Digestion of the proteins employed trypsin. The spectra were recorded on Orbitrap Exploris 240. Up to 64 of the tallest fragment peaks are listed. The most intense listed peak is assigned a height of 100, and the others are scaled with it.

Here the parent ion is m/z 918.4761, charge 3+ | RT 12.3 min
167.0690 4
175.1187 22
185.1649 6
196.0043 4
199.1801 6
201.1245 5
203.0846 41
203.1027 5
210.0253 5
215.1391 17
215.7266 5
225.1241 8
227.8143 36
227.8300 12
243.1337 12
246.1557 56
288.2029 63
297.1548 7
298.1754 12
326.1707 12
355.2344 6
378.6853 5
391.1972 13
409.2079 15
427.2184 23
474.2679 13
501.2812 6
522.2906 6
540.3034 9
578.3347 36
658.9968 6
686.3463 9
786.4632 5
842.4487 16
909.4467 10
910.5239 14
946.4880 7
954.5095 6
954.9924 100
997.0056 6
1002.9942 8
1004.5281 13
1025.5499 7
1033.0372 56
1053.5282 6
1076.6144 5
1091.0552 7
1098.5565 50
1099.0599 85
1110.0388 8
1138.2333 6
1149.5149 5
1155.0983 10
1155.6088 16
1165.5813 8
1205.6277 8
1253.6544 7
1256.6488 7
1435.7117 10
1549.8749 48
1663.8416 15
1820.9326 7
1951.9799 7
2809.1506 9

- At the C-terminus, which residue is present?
  It is arginine (R).

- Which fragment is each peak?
  175.1187 is y1 +R; 246.1557 is y2 +A; 474.2679 is y4 +LD; 686.3463 is y6 +PD; 842.4487 is y7 +R; 954.9924 is y17^2+; 1004.5281 is y18^2+ +V; 1033.0372 is y19^2+ +G; 1098.5565 is y20^2+ +M; 1155.0983 is y21^2+ +I; 1205.6277 is y22^2+ +T; 243.1337 is b2 +EL; 1053.5282 is y9-17; 225.1241 is b2-18; 326.1707 is b3-18; 427.2184 is b4-18; 540.3034 is b5-18; 215.1391 is a2; 201.1245 is int(SI); 203.1027 is int(TT); 297.1548 is int(PAQ); 1099.0599 is y20^2+ iso1; 1155.6088 is y21^2+ iso1

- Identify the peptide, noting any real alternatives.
  ELTTIMGVPAQVSINEIDRPDLDAR
Confidence: 99%
Other candidates: nothing close

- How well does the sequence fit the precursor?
  Calculation gives m/z 918.4761, hence an error of 0.0 ppm.

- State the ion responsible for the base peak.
  m/z 954.9924: y17^2+, the last 17 residues (PAQVSINEIDRPDLDAR), charge 2+.

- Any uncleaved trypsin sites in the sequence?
  Missed sites: 0.